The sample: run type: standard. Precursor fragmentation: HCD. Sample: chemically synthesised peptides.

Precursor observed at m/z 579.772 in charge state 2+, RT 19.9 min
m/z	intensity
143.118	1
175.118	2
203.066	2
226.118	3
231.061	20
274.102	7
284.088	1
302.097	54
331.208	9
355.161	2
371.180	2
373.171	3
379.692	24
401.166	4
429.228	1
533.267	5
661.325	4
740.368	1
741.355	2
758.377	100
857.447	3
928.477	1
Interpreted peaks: y1 +R 175.118 | y3 +GV 331.208 | y5 +SD 533.267 | y6 +Q 661.325 | y7 +P 758.377 | y7^2+ 379.692 | y8 +V 857.447 | y8^2+ 429.228 | y9 +A 928.477 | b2 +DD 231.061 | b3 +A 302.097 | b4 +V 401.166 | y7-H2O 740.368 | y7-NH3 741.355 | y7-NH3^2+ 371.180 | b3-H2O 284.088 | a2 203.066 | a3 274.102 | a4 373.171 | int(PQ) 226.118
Interpretation: DDAVPQSDGVR
Conf.: 99%
Competing matches: none close
Mods: none; Matched intensity: 99%; Bond coverage: 7 of 10; Precursor neutral mass: 1157.529 Da; Order not fixed by the main ion series: S7-D8, G9-V10